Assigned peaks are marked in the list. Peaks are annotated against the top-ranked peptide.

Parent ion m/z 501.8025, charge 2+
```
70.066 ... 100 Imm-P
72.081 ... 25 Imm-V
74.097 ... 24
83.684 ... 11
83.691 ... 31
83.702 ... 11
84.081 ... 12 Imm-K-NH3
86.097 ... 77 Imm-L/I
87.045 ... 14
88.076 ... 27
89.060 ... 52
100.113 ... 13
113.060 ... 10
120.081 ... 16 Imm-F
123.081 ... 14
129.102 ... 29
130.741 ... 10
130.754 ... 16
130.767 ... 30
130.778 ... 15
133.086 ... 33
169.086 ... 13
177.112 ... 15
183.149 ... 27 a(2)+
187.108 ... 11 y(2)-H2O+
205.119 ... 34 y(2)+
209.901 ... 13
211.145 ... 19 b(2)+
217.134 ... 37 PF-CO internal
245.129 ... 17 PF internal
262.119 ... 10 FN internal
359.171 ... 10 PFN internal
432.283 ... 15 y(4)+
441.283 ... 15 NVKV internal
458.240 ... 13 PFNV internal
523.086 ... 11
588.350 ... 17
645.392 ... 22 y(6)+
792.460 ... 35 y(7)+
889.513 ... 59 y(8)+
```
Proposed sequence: LPFNVKVSV - 99%
Calculated mass: 1001.5910 Da; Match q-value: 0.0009; Protein: Protein THEMIS (THEMIS, Q8N1K5); Protein's organism: Homo sapiens; Precursor neutral mass: 1001.590 Da; Order not fixed by the main ion series: N4-V5, K6-V7, S8-V9

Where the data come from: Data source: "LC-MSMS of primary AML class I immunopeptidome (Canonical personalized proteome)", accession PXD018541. The sample was sourced from Homo sapiens. Keep in mind that nobody digested this sample with a protease before measuring it. The spectra were recorded on Q Exactive HF.